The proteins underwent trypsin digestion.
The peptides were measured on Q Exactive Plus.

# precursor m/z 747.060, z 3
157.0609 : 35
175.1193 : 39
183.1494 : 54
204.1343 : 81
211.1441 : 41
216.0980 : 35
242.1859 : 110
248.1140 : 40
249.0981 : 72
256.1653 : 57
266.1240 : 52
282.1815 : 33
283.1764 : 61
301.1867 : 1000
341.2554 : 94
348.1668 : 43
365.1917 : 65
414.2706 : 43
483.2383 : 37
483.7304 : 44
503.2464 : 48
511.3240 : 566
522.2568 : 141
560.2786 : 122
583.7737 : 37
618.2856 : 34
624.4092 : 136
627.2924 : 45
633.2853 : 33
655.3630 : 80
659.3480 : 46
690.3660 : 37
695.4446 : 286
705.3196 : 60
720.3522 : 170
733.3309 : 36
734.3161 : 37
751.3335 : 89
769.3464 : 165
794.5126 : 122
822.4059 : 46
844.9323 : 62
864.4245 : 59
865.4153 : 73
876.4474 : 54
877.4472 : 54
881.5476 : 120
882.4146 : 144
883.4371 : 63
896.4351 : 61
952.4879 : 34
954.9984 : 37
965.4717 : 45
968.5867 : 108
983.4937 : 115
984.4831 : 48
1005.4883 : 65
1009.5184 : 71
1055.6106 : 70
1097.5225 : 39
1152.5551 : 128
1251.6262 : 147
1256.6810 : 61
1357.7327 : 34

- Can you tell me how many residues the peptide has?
  Residue count: 23.

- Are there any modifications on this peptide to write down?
  None.

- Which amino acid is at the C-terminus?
  It is lysine (K).

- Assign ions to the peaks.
  LP-CO internal: 183.1494
y2: 204.1343
LP internal: 211.1441
TGG internal: 216.0980
b2-H2O: 248.1140
b2-NH3: 249.0981
y5^2+: 256.1653
b2: 266.1240
ALP internal: 282.1815
y3-H2O: 283.1764
y3: 301.1867
b3-NH3: 348.1668
b3: 365.1917
y4: 414.2706
b9-H2O^2+: 483.2383
b9-NH3^2+: 483.7304
y5: 511.3240
b12-H2O^2+: 583.7737
y6: 624.4092
b13-H2O^2+: 627.2924
y7: 695.4446
b7-H2O: 751.3335
b7: 769.3464
y8: 794.5126
b8-H2O: 864.4245
y9: 881.5476
b9-H2O: 965.4717
b21-H2O^2+: 1009.5184
y11: 1055.6106
b11: 1097.5225
y14: 1256.6810
y15: 1357.7327

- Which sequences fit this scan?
  QHVSTSELTGGSSSSVALPLPGK
Certainty: 99%

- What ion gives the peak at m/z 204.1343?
  The signal at m/z 204.1343 is annotated y2: the last 2 residues (GK), charge 1+.

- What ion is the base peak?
  m/z: 301.1867 | Ion: y3 | Description: the last 3 residues (PGK), charge 1+

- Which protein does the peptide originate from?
  Probable clathrin assembly protein At4g32285 (At4g32285, Q8S9J8), residues 512 to 534 (shared; other genes: 1).